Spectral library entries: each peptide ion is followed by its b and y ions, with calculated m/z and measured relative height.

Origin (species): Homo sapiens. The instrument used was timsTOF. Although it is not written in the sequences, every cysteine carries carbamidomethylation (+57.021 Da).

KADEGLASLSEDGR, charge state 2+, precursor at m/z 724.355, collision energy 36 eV
232.140 ... 286 "y_2" / 315.166 ... 476 "b_3" / 444.209 ... 825 "b_4" / 563.242 ... 341 "y_5" / 614.314 ... 476 "b_6" / 676.326 ... 690 "y_6" / 685.352 ... 500 "b_7" / 763.358 ... 611 "y_7" /
772.384 ... 151 "b_8" / 834.395 ... 532 "y_8" / 885.468 ... 421 "b_9" / 947.479 ... 206 "y_9" / 972.500 ... 175 "b_10" / 1004.501 ... 1000 "y_10" / 1101.542 ... 182 "b_11" / 1133.543 ... 325 "y_11" /
1216.569 ... 357 "b_12" / 1248.570 ... 532 "y_12" / 1273.591 ... 484 "b_13" / 1319.607 ... 286 "y_13"

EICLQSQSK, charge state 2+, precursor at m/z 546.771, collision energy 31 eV
234.145 ... 410 "y_2" / 243.134 ... 482 "b_2" / 403.165 ... 1000 "b_3" / 449.235 ... 512 "y_4" / 577.294 ... 494 "y_5" / 690.378 ... 639 "y_6" / 850.409 ... 988 "y_7" / 963.493 ... 392 "y_8"

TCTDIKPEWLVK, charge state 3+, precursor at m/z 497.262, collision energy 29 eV
386.224 ... 662 "y_6++" / 450.271 ... 385 "y_7++" / 478.160 ... 516 "b_4" / 506.813 ... 615 "y_8++" / 545.345 ... 154 "y_4" / 564.327 ... 769 "y_9++" / 614.850 ... 438 "y_10++" / 674.387 ... 461 "y_5" /
694.866 ... 346 "y_11++" / 771.440 ... 1000 "y_6" / 899.535 ... 323 "y_7"

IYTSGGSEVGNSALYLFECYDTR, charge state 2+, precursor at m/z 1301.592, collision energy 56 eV
276.167 ... 1000 "y_2" / 391.194 ... 569 "y_3" / 554.257 ... 731 "y_4" / 714.288 ... 423 "y_5" / 795.352 ... 492 "b_8" / 843.330 ... 539 "y_6" / 894.420 ... 308 "b_9" / 951.442 ... 161 "b_10" /
990.399 ... 261 "y_7" / 1065.485 ... 454 "b_11" / 1103.483 ... 354 "y_8"

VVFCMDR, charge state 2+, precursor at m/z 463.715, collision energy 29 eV
290.146 ... 517 "y_2" / 346.213 ... 227 "b_3" / 421.186 ... 289 "y_3" / 581.217 ... 611 "y_4" / 637.284 ... 298 "b_5" / 728.285 ... 1000 "y_5" / 827.354 ... 703 "y_6"

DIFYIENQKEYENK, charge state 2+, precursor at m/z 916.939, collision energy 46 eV
376.187 ... 948 "b_3" / 539.250 ... 742 "b_4" / 781.377 ... 773 "b_6" / 810.399 ... 598 "y_6" / 1052.501 ... 1000 "y_8" / 1294.627 ... 526 "y_10"

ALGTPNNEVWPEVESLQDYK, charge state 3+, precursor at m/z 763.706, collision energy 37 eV
242.150 ... 645 "b_3" / 377.193 ... 702 "y_6++" / 553.262 ... 726 "y_4" / 604.296 ... 1000 "y_10++" / 697.335 ... 879 "y_11++" / 753.378 ... 484 "y_6" / 797.379 ... 484 "b_8" / 882.420 ... 468 "y_7" /
896.447 ... 702 "b_9" / 981.489 ... 548 "y_8" / 1082.526 ... 427 "b_10" / 1207.584 ... 290 "y_10"

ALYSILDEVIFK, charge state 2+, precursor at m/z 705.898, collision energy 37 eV
294.181 ... 741 "y_2" / 407.265 ... 793 "y_3" / 435.224 ... 1000 "b_4" / 750.403 ... 965 "y_6" / 863.487 ... 931 "y_7" / 976.571 ... 431 "y_8" / 1063.603 ... 655 "y_9"

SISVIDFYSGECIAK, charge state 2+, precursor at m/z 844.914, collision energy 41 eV
288.155 ... 863 "b_3" / 331.234 ... 784 "y_3" / 387.224 ... 373 "b_4" / 491.265 ... 520 "y_4" / 500.308 ... 676 "b_5" / 620.307 ... 549 "y_5" / 677.329 ... 608 "y_6" / 762.403 ... 294 "b_7" /
764.361 ... 1000 "y_7" / 927.424 ... 618 "y_8" / 1074.492 ... 980 "y_9" / 1189.519 ... 951 "y_10" / 1302.604 ... 490 "y_11"

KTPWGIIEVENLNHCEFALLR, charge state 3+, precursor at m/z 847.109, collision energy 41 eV
513.282 ... 690 "b_4" / 693.851 ... 690 "y_11++" / 748.435 ... 840 "y_6" / 796.472 ... 800 "b_7" / 816.431 ... 890 "b_14++" / 872.428 ... 690 "y_14++" / 908.466 ... 470 "y_7" / 928.970 ... 530 "y_15++" /
985.512 ... 470 "y_16++" / 1014.023 ... 680 "y_17++" / 1024.583 ... 340 "b_9" / 1034.501 ... 840 "b_17++" / 1045.525 ... 910 "y_8" / 1070.020 ... 590 "b_18++" / 1153.625 ... 100 "b_10" / 1155.589 ... 1000 "y_19++" /
1159.568 ... 230 "y_9" / 1272.652 ... 610 "y_10" / 1515.737 ... 310 "y_12"

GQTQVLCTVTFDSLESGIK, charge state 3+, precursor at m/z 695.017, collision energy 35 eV
287.135 ... 631 "b_3" / 404.250 ... 728 "y_4" / 514.262 ... 1000 "b_5" / 533.293 ... 675 "y_5" / 646.377 ... 430 "y_6" / 733.409 ... 597 "y_7" / 848.436 ... 631 "y_8" / 888.424 ... 211 "b_8" /
987.493 ... 877 "b_9" / 995.504 ... 640 "y_9" / 1096.552 ... 465 "y_10"